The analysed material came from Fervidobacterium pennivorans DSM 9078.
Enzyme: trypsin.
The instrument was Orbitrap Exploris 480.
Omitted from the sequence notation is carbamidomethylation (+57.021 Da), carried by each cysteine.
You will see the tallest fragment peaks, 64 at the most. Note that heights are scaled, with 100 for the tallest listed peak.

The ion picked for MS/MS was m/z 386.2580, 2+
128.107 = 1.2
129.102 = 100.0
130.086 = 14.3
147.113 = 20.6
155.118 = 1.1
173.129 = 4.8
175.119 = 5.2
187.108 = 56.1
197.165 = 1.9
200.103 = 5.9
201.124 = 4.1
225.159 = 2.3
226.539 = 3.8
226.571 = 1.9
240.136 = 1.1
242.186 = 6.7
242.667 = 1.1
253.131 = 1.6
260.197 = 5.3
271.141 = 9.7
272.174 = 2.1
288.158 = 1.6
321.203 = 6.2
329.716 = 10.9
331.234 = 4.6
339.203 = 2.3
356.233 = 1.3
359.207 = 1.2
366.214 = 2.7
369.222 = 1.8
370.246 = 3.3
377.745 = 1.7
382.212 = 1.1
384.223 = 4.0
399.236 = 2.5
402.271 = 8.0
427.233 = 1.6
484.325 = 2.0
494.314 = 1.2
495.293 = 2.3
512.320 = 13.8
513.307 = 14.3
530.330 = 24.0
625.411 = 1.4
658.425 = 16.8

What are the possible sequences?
{"LKQAAIK": "near certain"}

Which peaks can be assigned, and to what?
  129.102 y1-H2O
  530.330 y5
  147.113 y1
  658.425 y6
  130.086 y1-NH3
  513.307 y5-NH3
  512.320 b5
  329.716 y6++
  271.141 internal QAA
  402.271 y4
  242.186 b2
  321.203 y6-NH3++
  200.103 internal QA
  260.197 y2
  331.234 y3
  384.223 internal QAAI
  370.246 b3
  399.236 internal KQAA
  225.159 b2-NH3
  495.293 b5-NH3
  484.325 a5
  377.745 precursor-NH3++
  494.314 b5-H2O

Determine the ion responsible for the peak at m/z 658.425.
At m/z 658.425: y6, corresponding to the last 6 residues (KQAAIK), charge 1+.

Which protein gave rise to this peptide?
8-amino-7-ketopelargonate synthase (Ferpe_1636, H9UDV1), residues 58 to 64.

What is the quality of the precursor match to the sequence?
Theory gives m/z 386.2580; the error is then 0.0 ppm.

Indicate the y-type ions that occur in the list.
y1, y2, y3, y4, y5 and y6.